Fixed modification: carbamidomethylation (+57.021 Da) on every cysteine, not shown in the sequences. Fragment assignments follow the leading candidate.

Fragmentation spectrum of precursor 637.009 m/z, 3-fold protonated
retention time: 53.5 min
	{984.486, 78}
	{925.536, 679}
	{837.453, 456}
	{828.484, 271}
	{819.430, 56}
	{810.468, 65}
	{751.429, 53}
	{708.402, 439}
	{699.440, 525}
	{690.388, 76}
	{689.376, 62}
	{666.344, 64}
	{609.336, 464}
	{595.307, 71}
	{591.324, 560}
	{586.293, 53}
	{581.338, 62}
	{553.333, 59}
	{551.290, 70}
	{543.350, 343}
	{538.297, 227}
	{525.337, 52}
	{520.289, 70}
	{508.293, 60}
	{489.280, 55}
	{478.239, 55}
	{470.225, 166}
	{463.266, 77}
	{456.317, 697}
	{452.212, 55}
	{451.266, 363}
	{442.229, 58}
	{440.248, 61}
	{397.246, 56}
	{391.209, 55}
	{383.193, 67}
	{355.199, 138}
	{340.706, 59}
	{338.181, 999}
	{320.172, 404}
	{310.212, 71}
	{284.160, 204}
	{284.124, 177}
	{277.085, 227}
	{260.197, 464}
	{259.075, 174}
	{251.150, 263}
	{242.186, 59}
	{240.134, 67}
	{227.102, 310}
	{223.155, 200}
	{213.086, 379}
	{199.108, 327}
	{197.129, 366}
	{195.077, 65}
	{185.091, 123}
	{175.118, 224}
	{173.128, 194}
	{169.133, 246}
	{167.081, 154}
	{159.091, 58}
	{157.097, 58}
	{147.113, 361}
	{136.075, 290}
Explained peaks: nothing assigned
Potential peptides: unassigned

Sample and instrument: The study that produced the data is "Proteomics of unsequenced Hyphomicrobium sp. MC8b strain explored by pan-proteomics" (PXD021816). Species: Hyphomicrobium sp. MC8b. Experimental condition: strain: MC8b; material: cells; medium: mineral minimal medium; time: exponential phase; genome: PRJEB40967. Protein cleavage by trypsin. MS instrument: Q Exactive HF.